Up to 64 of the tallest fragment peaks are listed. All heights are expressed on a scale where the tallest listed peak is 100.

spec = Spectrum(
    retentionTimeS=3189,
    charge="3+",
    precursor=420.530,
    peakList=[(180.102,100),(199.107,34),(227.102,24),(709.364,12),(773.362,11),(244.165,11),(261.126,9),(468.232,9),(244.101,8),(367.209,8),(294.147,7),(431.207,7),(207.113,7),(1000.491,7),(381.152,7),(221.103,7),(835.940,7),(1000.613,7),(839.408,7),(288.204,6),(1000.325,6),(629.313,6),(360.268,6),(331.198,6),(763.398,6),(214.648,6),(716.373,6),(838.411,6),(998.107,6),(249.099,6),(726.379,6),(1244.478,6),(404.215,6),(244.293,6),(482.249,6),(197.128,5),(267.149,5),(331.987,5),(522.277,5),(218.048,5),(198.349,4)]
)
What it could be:
1) LM[Oxidation]PEVNEHM[Oxidation]K | good, 90%
Mods: oxidation on M2 and oxidation on M9 | Theoretical neutral mass: 1258.5686 Da | Bond coverage: 4 of 9 | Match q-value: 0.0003 | Protein: arsenite-transporting ATPase (CT1939, Q8KB52) | Protein positions: 182-191 | Species: Chlorobaculum tepidum | Neutral mass: 1258.568 Da | Stretches of unproven order: L1-M2, P3-E4, V5-E7, M9-K10
Peaks accounted for: b2-CH4SO = 197.128, b2 = 261.126, y2 = 294.147, y3-CH4SO = 367.209, y3 = 431.207, y6-CH4SO = 709.364, y6 = 773.362, y7-CH4SO = 838.411

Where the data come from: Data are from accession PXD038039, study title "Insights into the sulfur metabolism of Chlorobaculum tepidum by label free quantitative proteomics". This one is from Chlorobaculum tepidum TLS. The sample: material: whole cell lysate; time: 20 hours post incubation. Proteins were subjected to digestion with trypsin. How were the ions fragmented? By HCD.